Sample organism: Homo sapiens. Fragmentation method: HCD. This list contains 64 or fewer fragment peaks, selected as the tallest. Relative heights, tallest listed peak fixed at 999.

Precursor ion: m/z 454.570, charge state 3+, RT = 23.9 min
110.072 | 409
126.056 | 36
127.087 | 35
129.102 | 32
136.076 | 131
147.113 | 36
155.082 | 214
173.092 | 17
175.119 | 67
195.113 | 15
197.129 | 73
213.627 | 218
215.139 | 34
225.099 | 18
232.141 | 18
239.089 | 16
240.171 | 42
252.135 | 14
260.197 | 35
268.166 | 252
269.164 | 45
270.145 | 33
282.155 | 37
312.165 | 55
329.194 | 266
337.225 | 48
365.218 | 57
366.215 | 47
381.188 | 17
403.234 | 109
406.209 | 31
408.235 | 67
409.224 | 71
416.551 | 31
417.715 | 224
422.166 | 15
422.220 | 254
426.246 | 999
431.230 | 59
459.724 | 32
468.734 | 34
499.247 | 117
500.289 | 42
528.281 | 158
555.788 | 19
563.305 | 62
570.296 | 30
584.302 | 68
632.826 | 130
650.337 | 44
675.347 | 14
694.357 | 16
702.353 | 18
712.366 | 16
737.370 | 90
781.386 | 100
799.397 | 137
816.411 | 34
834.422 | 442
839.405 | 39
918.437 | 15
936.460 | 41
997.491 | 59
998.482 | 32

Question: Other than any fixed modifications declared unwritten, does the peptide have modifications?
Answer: Negative.

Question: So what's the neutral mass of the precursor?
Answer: (m/z − 1.00728) × 3 = 1360.688 Da.

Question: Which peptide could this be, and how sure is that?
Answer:
1. PPGLYPSSHPPGR, 0.99

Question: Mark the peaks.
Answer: 175.119 -> y1+; 232.141 -> y2+; 329.194 -> y3+; 426.246 -> y4+; 213.627 -> y4++; 563.305 -> y5+; 282.155 -> y5++; 650.337 -> y6+; 737.370 -> y7+; 834.422 -> y8+; 417.715 -> y8++; 997.491 -> y9+; 499.247 -> y9++; 555.788 -> y10++; 584.302 -> y11++; 632.826 -> y12++; 422.220 -> y12+++; 195.113 -> b2+; 252.135 -> b3+; 365.218 -> b4+; 528.281 -> b5+; 712.366 -> b7+; 799.397 -> b8+; 936.460 -> b9+; 468.734 -> b9++; 312.165 -> y3-NH3+; 408.235 -> y4-H2O+; 409.224 -> y4-NH3+; 816.411 -> y8-H2O+; 694.357 -> b7-H2O+; 781.386 -> b8-H2O+; 459.724 -> b9-H2O++; 337.225 -> a4+; 500.289 -> a5+; 127.087 -> internal PG-CO; 155.082 -> internal PG; 225.099 -> internal SH; 268.166 -> internal PGL; 431.230 -> internal PGLY; 110.072 -> imm. H; 136.076 -> imm. Y